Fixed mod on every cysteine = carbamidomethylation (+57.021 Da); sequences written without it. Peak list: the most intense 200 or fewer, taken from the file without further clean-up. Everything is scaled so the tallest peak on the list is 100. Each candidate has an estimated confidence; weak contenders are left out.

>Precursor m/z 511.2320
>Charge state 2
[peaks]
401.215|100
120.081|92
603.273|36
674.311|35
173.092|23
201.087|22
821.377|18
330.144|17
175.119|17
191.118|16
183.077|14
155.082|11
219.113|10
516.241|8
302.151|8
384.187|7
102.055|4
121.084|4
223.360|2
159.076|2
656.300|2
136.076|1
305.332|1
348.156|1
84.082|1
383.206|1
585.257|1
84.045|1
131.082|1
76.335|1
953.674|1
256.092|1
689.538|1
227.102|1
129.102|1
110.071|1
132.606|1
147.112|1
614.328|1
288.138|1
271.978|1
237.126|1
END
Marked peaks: 175.12 y1+ | 401.22 y3+ | 516.24 y4+ | 603.27 y5+ | 674.31 y6+ | 821.38 y7+ | 201.09 b2+ | 348.16 b3+ | 383.21 y3-H2O+ | 384.19 y3-NH3+ | 585.26 y5-H2O+ | 656.30 y6-H2O+ | 183.08 b2-H2O+ | 330.14 b3-H2O+ | 102.06 a1+ | 173.09 a2+ | 131.08 internal AS-CO | 159.08 internal AS | 191.12 internal AF-CO | 219.11 internal AF | 227.10 internal PE | 84.05 imm(E-H2O) | 120.08 imm(F) | 121.08 imm(F) isotope
Leading candidate: EAFASDPER
Reliability: almost certain, 99%
Mods: none
Chemical formula: C43H64N12O17
Precursor error: -1.8 ppm
Intensity explained: 92%
Bonds covered: 6 of 8
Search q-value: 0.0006
Order taken from the database: E1-A2, P7-E8

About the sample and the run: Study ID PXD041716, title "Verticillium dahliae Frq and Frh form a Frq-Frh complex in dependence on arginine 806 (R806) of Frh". Source species: Verticillium dahliae JR2. Sample conditions: strain: JR2; material: mycelium; medium: simulated xylem medium; time: 2 days; extract: GFP pull-down eluate. Protease: trypsin. The experiment used Q Exactive HF as its mass spectrometer. The peak lists were processed by MaxQuant, which moves fragments of known charge to their 1+ m/z.